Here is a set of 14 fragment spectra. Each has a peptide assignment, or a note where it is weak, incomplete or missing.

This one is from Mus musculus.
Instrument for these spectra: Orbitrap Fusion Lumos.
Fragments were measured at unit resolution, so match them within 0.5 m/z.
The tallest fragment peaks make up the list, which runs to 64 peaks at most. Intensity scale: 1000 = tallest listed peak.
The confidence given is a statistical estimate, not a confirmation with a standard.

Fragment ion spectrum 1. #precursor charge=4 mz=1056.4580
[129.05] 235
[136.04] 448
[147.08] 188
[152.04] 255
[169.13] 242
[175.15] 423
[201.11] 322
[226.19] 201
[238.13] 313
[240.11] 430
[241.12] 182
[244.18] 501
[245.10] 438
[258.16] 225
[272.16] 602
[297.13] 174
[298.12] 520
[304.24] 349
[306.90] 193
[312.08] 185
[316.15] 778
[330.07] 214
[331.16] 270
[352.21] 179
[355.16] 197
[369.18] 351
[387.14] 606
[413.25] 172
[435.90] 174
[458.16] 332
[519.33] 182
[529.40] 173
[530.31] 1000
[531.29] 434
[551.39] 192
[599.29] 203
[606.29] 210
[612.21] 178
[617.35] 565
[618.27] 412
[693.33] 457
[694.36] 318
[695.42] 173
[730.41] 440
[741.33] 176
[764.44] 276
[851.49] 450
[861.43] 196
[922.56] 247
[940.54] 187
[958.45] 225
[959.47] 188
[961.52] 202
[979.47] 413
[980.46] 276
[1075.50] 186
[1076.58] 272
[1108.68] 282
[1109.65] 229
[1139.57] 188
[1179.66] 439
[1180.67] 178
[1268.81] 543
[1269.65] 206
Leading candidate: no peptide assigned

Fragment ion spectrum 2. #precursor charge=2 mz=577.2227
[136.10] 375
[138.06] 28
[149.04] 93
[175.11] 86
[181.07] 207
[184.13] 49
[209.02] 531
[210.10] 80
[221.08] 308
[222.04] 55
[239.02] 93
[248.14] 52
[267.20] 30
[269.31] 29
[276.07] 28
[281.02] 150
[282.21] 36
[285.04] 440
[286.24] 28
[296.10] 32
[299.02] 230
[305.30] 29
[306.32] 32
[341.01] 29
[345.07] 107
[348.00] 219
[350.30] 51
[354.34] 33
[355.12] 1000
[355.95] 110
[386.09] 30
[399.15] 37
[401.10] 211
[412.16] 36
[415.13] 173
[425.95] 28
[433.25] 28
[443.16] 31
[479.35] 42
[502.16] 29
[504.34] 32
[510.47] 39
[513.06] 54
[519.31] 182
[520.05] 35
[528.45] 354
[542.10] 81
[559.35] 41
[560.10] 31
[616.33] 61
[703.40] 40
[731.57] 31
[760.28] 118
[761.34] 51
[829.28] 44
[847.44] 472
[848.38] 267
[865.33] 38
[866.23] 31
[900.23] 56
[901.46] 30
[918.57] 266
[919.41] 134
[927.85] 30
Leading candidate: HASGSGGSGGGS(+79.97)R
Est. probability: 0.80
Runners-up: HASGSGGS(+79.97)GGGSR - 0.10; HASGS(+79.97)GGSGGGSR - 0.05
Explained peaks for the leading candidate: y1+ at 175.11, a2+ at 181.07, b2+ at 209.02, b3+ at 296.10, y3+ at 399.15, y9++ at 401.10, a5+ at 412.16, y5-H3PO4+ at 415.13, y6-H3PO4+ at 502.16, y5+ at 513.06, precursor-H3PO4++ at 528.45, y7-H3PO4+ at 559.35, y8-H3PO4+ at 616.33, y9-H3PO4+ at 703.40, y10-H3PO4+ at 760.28, y10-H3PO4+ iso1 at 761.34, y11-H3PO4+ at 847.44, y11-H3PO4+ iso1 at 848.38, y12-H3PO4+ at 918.57, y12-H3PO4+ iso1 at 919.41

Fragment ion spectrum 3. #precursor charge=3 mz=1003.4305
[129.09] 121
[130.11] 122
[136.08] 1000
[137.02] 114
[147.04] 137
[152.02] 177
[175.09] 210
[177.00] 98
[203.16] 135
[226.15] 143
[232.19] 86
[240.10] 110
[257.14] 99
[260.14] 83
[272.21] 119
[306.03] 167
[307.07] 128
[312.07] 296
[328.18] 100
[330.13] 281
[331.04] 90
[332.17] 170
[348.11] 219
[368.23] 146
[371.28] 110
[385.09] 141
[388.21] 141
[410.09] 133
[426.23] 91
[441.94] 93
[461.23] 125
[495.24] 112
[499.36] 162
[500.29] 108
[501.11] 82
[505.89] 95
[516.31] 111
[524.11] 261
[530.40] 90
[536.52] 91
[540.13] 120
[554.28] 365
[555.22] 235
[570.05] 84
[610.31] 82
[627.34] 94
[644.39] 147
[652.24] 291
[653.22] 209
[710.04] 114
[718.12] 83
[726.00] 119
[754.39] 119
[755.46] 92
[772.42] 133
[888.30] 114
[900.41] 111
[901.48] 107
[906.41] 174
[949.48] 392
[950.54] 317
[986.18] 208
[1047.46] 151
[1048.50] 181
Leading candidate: no reliable match

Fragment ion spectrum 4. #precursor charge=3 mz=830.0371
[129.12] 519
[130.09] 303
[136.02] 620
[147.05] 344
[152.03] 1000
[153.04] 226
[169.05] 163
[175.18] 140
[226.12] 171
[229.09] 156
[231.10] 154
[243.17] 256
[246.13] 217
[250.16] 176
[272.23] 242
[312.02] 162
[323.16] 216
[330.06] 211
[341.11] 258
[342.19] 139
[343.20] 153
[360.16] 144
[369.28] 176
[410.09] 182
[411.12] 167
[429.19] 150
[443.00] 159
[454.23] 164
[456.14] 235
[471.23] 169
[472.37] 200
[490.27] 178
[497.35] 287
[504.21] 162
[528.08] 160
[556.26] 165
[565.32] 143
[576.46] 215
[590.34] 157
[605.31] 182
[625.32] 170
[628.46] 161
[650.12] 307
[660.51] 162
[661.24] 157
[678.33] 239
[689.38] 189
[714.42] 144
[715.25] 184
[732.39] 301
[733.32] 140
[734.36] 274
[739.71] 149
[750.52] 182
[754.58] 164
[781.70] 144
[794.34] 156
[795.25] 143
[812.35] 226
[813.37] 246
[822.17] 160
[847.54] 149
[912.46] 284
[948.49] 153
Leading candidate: KPDGVKESTESS(+79.97)NTTIEDEDVK
Est. probability: 0.20
Runners-up: KPDGVKESTES(+79.97)SNTTIEDEDVK - 0.20; KPDGVKES(+79.97)TESSNTTIEDEDVK - 0.20; KPDGVKESTESSNT(+79.97)TIEDEDVK - 0.15
Explained peaks for the leading candidate: y1-H2O+ at 129.12, y1+ at 147.05, b2+ at 226.12, y2-NH3+ at 229.09, y2+ at 246.13, b3-H2O+ at 323.16, b3+ at 341.11, y3-H2O+ at 343.20, y4+ at 490.27, y5+ at 605.31, b6+ at 625.32, y6+ at 734.36, y8+ at 948.49

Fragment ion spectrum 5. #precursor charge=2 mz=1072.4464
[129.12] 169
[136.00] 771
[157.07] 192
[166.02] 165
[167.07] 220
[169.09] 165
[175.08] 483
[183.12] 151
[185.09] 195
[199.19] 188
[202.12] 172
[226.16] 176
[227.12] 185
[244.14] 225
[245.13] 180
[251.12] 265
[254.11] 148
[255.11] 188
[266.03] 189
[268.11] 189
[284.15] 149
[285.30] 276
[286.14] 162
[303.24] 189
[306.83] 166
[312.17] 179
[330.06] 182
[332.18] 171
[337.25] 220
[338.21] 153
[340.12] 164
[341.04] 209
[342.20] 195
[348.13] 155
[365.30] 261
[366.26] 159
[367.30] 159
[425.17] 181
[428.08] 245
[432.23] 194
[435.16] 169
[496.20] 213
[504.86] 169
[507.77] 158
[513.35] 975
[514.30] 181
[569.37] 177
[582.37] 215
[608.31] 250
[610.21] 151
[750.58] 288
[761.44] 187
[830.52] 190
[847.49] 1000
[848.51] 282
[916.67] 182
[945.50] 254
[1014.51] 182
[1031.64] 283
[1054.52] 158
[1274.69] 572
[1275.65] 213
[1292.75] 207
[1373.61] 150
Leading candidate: NSAGGTSVGWDS(+79.97)PPAS(+79.97)PLQR
Est. probability: 0.40
Runners-up: NSAGGTS(+79.97)VGWDSPPAS(+79.97)PLQR - 0.30; NSAGGT(+79.97)SVGWDSPPAS(+79.97)PLQR - 0.15
Explained peaks for the leading candidate: y1-H2O+ at 157.07, y1+ at 175.08, b2-NH3+ at 185.09, b2+ at 202.12, b3-H2O+ at 255.11, y2-H2O+ at 285.30, y2+ at 303.24, b4-H2O+ at 312.17, b4+ at 330.06, y4+ at 513.35, y4+ iso1 at 514.30, y5-H3PO4+ at 582.37, y7-H3PO4+ at 750.58, y7-H2O+ or y15-H3PO4++ at 830.52, y8-H3PO4+ at 847.49, y8+ at 945.50, y9-H3PO4+ or b11-H2O+ at 1014.51

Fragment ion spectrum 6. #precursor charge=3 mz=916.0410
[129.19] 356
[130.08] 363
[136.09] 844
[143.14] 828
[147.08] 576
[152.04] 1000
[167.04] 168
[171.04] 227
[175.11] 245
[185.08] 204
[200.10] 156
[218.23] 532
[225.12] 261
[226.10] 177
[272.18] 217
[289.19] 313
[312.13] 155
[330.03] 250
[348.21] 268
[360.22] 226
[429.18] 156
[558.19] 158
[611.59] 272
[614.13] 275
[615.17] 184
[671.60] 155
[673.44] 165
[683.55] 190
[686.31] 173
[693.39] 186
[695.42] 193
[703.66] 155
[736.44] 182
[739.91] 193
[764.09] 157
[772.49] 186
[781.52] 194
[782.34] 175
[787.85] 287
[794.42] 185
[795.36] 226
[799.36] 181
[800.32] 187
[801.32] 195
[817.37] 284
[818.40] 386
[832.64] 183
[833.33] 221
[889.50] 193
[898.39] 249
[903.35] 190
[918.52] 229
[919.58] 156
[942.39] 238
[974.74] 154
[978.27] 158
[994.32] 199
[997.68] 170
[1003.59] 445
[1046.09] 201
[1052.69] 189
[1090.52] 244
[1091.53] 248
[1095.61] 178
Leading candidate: none found

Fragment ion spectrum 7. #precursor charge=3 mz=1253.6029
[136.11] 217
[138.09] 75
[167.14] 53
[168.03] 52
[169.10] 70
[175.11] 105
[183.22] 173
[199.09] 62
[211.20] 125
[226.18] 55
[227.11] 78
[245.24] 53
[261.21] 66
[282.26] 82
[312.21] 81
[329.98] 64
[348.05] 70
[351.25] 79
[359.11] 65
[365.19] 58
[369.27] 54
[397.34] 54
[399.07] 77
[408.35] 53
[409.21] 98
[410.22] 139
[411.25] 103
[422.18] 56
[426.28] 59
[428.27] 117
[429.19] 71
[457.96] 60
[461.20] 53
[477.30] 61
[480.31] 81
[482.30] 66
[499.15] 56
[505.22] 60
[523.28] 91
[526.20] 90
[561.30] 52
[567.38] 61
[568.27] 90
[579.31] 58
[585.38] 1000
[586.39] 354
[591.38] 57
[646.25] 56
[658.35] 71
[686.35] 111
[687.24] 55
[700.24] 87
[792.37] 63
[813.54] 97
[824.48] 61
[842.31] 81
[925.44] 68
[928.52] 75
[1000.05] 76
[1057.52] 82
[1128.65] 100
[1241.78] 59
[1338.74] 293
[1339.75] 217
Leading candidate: no reliable match

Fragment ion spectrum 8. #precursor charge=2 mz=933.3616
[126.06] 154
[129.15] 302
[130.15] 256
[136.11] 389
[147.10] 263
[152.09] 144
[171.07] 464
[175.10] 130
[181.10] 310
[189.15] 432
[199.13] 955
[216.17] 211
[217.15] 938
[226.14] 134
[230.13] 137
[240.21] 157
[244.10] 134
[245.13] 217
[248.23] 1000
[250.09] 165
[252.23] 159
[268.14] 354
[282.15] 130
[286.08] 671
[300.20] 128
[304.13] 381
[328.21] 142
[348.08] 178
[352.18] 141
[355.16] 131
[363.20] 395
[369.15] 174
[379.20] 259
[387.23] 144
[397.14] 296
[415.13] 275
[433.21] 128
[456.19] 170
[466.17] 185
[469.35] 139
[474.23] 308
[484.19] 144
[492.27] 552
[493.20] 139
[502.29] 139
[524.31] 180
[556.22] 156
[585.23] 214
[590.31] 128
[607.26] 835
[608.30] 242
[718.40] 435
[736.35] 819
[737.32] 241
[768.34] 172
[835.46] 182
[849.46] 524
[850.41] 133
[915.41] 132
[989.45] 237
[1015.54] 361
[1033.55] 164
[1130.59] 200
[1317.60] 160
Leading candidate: unknown

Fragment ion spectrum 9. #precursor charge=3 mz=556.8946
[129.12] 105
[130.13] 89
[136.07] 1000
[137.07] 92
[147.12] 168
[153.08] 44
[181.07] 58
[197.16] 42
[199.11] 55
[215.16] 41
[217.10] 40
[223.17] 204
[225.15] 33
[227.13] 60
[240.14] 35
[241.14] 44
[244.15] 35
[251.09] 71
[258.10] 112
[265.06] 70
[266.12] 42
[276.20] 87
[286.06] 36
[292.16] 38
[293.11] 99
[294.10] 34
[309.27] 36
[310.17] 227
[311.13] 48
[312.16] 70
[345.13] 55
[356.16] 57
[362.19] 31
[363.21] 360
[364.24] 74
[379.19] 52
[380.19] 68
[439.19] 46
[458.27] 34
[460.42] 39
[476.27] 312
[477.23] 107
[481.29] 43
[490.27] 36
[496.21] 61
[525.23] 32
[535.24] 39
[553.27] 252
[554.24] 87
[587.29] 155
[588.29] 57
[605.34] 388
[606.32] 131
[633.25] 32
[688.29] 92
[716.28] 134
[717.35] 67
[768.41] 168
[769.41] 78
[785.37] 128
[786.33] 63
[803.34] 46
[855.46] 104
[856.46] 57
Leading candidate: T(+79.97)PEEGGYSYEISEK
Est. probability: 0.99
Mods: phosphorylation on T1 | Order not shown by the fragments: T1-Y7
Explained peaks: y1-H2O+ at 129.12, imm. Y at 136.07, y1+ at 147.12, b2-H3PO4+ at 181.07, a2+ at 251.09, y2-H2O+ at 258.10, y2+ at 276.20, b3-H3PO4+ at 310.17, y3+ at 363.21, y3+ iso1 at 364.24, a3+ at 380.19, b4-H3PO4+ at 439.19, y4-H2O+ at 458.27, y4+ at 476.27, y4+ iso1 at 477.23, b5-H3PO4+ at 496.21, b6-H3PO4+ at 553.27, b6-H3PO4+ iso1 at 554.24, y5-H2O+ at 587.29, y5+ at 605.34, y5+ iso1 at 606.32, b6-H2O+ at 633.25, b12-H2O++ at 688.29, b7-H3PO4+ at 716.28, b7-H3PO4+ iso1 at 717.35, y6+ at 768.41, y6+ iso1 at 769.41, b8-H3PO4+ at 803.34, y7+ at 855.46, y7+ iso1 at 856.46

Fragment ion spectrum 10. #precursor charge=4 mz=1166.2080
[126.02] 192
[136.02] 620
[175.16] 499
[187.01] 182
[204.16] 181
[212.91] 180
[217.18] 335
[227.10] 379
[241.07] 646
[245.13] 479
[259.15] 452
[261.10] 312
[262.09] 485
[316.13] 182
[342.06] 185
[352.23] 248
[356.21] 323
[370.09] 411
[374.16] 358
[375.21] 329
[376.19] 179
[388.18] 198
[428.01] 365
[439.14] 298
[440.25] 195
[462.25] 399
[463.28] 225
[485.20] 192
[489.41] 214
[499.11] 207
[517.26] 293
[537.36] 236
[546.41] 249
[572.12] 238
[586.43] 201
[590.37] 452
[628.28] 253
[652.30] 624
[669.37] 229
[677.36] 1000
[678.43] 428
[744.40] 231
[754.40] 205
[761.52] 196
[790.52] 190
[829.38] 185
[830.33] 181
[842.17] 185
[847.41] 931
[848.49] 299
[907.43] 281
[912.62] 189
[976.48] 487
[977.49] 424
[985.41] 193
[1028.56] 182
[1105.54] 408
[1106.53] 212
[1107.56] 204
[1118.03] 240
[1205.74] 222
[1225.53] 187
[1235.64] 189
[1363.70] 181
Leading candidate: no reliable match

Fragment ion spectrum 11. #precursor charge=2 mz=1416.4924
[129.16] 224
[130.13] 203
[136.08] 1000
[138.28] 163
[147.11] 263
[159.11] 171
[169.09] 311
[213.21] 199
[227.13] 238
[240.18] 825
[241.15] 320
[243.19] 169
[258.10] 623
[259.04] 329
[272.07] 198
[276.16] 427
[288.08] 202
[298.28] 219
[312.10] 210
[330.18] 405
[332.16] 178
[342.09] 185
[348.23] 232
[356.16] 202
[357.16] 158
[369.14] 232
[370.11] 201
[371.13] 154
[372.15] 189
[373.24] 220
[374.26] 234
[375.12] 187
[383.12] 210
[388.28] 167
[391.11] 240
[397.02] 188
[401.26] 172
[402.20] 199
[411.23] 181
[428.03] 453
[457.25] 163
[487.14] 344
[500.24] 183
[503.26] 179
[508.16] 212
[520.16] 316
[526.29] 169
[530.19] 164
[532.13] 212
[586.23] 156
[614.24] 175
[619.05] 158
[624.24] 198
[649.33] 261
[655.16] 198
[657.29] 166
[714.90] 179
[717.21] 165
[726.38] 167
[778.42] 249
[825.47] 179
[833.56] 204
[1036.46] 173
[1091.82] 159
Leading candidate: no confident match

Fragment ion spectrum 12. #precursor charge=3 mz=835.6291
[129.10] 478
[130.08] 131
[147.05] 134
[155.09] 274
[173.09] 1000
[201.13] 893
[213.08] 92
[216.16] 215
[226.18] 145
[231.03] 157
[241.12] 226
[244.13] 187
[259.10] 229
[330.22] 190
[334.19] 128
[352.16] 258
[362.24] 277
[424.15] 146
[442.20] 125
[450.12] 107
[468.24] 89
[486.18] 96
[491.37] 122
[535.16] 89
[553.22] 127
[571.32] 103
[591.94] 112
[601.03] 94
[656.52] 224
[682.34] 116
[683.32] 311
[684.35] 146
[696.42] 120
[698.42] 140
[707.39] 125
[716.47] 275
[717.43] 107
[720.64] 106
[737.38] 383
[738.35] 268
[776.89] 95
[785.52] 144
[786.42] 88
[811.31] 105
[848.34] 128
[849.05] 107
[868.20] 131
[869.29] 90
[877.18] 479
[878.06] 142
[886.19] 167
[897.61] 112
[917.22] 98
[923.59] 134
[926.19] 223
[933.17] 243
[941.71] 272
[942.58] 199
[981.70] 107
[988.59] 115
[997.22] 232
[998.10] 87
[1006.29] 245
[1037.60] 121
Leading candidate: AEEEGGS(+79.97)EEEGS(+79.97)DRS(+79.97)PQESKK
Est. probability: 0.85
Runners-up: AEEEGGSEEEGS(+79.97)DRS(+79.97)PQES(+79.97)KK - 0.05
Mods: phosphorylation on S7, phosphorylation on S12 and phosphorylation on S15 | Order not shown by the fragments: A1-E2, G5-S15, P16-Q17, S19-K20
Explained peaks for the leading candidate: y1-H2O+ at 129.10, y1+ at 147.05, a2+ at 173.09, b2+ at 201.13, b3+ at 330.22, y3+ at 362.24, y4+ at 491.37, y17+++ at 683.32, y6-H2O+ at 698.42, y6+ at 716.47, y6+ iso1 at 717.43, y7-H3PO4+ at 785.52, y7-H3PO4+ iso1 at 786.42, y8-H3PO4+ at 941.71, y8-H3PO4+ iso1 at 942.58

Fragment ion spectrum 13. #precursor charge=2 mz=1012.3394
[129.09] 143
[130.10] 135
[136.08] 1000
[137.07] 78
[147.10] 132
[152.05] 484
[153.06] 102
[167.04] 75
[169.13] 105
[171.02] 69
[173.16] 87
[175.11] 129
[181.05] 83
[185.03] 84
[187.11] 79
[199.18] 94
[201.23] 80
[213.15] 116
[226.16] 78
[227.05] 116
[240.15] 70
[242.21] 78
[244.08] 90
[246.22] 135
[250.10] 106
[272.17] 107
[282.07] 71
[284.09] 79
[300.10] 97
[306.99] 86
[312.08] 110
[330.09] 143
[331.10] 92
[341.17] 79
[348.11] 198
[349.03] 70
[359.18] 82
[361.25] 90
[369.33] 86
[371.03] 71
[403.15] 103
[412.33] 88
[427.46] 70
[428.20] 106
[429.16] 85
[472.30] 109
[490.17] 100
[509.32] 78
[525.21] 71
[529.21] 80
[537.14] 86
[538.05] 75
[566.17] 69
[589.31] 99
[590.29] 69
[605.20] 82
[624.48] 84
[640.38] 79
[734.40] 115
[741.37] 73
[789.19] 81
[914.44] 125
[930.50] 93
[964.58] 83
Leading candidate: unknown

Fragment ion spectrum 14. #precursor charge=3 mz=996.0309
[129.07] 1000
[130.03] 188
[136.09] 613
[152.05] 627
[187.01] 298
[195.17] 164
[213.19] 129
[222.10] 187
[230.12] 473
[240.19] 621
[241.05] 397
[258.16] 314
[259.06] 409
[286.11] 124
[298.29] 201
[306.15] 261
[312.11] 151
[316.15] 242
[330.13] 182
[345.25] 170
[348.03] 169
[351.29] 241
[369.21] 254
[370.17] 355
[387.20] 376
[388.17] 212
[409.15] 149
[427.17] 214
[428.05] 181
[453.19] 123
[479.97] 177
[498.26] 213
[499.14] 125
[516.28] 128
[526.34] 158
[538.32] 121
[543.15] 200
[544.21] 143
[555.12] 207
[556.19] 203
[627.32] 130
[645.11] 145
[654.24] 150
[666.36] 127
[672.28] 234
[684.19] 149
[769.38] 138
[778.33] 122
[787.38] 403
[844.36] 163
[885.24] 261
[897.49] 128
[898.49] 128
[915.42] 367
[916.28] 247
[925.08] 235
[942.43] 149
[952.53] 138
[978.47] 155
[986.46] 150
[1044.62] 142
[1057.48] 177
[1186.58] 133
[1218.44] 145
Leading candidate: unknown